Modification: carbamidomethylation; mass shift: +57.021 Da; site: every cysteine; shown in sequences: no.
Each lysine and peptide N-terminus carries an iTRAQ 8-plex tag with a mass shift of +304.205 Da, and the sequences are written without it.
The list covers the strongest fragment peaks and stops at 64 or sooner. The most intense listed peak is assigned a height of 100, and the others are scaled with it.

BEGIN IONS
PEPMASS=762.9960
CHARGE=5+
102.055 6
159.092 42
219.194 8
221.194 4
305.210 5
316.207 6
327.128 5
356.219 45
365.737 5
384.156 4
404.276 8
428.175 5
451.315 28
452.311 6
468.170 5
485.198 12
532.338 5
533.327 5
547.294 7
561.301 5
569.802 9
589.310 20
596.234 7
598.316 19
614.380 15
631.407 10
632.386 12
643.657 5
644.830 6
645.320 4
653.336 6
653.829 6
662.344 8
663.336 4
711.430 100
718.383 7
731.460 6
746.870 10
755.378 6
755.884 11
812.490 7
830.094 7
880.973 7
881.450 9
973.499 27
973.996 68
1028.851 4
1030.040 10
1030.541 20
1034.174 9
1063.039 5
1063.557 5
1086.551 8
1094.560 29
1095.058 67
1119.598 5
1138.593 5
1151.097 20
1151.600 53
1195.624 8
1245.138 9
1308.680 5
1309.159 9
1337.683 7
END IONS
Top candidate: VQ(+0.98)VVM(+15.99)NTEGRPLDADIELWQGPDNTPYK (45%) or VQVVM(+15.99)N(+0.98)TEGRPLDADIELWQGPDNTPYK (35%)
The peaks do not settle the modification site.
Protein: Uncharacterized protein (PTTT1_LOCUS37588, A0A8J9X4X0)
Position in protein: 59-86
Fragment matches for the leading candidate: y3 (711.430), b15++ (973.996), b17++ (1095.058), b18++ (1151.600), y3++ (356.219), imm(W) (159.092), y1 (451.315), y8-H2O++ (589.310), b16++ (1030.541), y8++ (598.316), y2 (614.380), b3 (632.386), y10++ iso1 (755.884), y10-NH3++ (746.870), y7++ (569.802), b1 (404.276), y9++ (662.344), b17-NH3++ (1086.551), y8 (1195.624), y4 (812.490), b10++ (718.383), b13++ (880.973), y9-H2O++ (653.336), y10++ (755.378), y9-NH3++ (653.829), b4 (731.460), imm(E) (102.055), int PDN (327.128), y7 (1138.593), y7-NH3++ (561.301), b2 (533.327), b20++ (1308.680), int PDNT (428.175), intact tag (305.210)

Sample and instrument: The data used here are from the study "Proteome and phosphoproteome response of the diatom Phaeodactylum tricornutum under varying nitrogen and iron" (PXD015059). The material is from Phaeodactylum tricornutum. The sample: material: cells. The peptides result from digestion with trypsin. Spectra were acquired on LTQ Orbitrap Velos.